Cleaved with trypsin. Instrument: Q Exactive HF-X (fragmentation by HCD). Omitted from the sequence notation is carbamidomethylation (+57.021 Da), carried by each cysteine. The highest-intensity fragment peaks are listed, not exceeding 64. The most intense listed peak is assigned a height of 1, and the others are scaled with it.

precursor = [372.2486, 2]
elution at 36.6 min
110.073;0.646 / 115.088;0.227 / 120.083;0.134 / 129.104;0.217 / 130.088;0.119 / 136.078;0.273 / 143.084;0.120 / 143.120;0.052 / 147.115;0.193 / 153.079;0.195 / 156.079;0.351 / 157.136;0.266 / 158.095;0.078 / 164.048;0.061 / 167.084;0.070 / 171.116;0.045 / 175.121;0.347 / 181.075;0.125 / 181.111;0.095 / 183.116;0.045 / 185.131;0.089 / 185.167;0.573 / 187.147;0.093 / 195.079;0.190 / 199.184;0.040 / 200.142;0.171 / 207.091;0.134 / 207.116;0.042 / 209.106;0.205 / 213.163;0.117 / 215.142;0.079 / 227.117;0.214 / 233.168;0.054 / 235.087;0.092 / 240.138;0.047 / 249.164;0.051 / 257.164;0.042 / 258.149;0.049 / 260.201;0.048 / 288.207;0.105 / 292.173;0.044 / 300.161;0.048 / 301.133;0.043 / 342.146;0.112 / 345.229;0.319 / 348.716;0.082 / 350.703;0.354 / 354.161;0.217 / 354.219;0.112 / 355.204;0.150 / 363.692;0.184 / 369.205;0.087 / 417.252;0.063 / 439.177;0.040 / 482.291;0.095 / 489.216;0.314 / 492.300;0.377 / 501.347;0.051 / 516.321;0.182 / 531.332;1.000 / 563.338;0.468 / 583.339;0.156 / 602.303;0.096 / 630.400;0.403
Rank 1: IVGSLVR
Estimated confidence: 80%
Competing matches: anything else (prob. 20%)
Fragment assignments: {"y1-NH3+": 158.095, "y1+": 175.121, "a2+": 185.167, "b2+": 213.163, "y2-NH3+": 257.164, "y5+": 531.332, "y6+": 630.400}